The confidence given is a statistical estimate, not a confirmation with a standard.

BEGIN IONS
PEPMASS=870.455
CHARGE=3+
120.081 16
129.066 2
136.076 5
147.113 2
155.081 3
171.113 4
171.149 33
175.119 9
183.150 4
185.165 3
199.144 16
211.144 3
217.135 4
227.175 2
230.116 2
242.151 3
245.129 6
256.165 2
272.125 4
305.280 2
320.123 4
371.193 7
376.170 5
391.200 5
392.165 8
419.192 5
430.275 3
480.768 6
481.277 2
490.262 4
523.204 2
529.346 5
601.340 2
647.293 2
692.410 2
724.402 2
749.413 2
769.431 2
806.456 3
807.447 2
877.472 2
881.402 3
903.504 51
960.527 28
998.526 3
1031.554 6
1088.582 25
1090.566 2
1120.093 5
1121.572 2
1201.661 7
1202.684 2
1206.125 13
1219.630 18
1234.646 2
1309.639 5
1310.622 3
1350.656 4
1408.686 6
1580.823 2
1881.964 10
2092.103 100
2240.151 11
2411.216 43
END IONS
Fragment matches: y(1) +K = 147.113 | y(9) = 960.527 | y(9)(2+) = 480.768 | y(10) +A = 1031.554 | y(11) +G = 1088.582 | y(12) +L = 1201.661 | y(12)(2+) = 601.340 | y(14)(2+) +FV = 724.402 | b(11) = 1309.639 | b(12) +V = 1408.686 | F immonium = 120.081
Top candidate: [Acetyl]-MNLFNTLTQGFVLGAANADKVTNK - 90%
Calculated mass: 2608.3319 Da | Cleavages seen: 7 of 23 | Protein: TrsB protein (SC09_contig8orf00223, A0A0D1IX56) | Protein's organism: Bacillus subtilis | Measured neutral mass: 2608.343 Da | Residues whose order the peaks leave open: M1-G10, A16-N23

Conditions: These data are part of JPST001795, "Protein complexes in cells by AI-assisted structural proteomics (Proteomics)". The biological source of the sample is Bacillus subtilis subsp. subtilis str. 168. In-cell crosslinking mass spectrometry (DSSO crosslinker) and co-fractionation mass spectrometry were combined to identify protein–protein interactions in Bacillus subtilis 168. The interactions were then modelled with AlphaFold-Multimer. A whole-cell label-free proteome of untreated cells was used to estimate protein abundance. Sample details: strain: 168. The proteins were cleaved with trypsin. Instrument of acquisition: Q Exactive.